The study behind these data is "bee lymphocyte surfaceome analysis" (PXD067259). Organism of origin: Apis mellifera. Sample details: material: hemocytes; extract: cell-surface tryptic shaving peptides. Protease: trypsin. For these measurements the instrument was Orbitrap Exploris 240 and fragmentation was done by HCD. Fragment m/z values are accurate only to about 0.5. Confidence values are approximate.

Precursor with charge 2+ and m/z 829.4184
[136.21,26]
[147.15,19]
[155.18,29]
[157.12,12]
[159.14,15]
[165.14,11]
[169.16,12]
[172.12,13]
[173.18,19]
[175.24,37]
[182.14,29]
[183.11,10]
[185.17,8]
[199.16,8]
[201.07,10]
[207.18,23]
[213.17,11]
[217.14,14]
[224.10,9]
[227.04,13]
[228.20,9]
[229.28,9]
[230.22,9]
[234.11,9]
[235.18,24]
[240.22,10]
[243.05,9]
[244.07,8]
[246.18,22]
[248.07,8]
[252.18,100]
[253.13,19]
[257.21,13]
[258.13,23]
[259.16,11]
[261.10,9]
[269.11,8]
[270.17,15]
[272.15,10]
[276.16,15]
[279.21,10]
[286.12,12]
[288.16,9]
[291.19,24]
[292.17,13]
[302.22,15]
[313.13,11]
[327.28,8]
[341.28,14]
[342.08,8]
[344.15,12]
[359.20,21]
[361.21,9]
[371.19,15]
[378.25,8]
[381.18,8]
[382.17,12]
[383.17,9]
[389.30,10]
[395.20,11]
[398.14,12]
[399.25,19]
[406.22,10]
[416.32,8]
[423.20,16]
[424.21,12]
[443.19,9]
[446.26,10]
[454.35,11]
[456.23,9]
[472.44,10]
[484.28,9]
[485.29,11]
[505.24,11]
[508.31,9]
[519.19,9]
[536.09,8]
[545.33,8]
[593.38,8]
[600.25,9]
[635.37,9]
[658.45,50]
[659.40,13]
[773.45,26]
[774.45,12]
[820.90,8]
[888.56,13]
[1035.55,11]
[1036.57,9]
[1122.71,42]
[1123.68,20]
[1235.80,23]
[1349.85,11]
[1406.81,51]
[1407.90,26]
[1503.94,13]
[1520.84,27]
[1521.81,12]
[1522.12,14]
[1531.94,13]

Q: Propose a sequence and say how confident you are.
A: {"HNGNLSFDDIVSIAR": "very strong, 99%"}

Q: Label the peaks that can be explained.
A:
m/z 157.12: y1-H2O
m/z 175.24: y1
m/z 224.10: a2
m/z 234.11: b2-H2O
m/z 235.18: b2-NH3
m/z 246.18: y2
m/z 252.18: b2
m/z 291.19: b3-H2O
m/z 341.28: y3-H2O
m/z 359.20: y3
m/z 378.25: y7-H2O^2
m/z 395.20: a4
m/z 406.22: b4-NH3
m/z 423.20: b4
m/z 446.26: y4
m/z 508.31: a5
m/z 545.33: y5
m/z 658.45: y6
m/z 659.40: y6 13C
m/z 773.45: y7
m/z 774.45: y7 13C
m/z 888.56: y8
m/z 1035.55: y9
m/z 1036.57: y9 13C
m/z 1122.71: y10
m/z 1123.68: y10 13C
m/z 1235.80: y11
m/z 1349.85: y12
m/z 1406.81: y13
m/z 1407.90: y13 13C
m/z 1520.84: y14
m/z 1521.81: y14 13C

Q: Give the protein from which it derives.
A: Large ribosomal subunit protein uL11 (550715, A0A7M7H5N4), residues 100 to 114.

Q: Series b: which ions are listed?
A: b2 and b4.

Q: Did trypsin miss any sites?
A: No missed sites.

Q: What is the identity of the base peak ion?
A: m/z 252.18, ion b2, the first 2 residues (HN), charge 1+.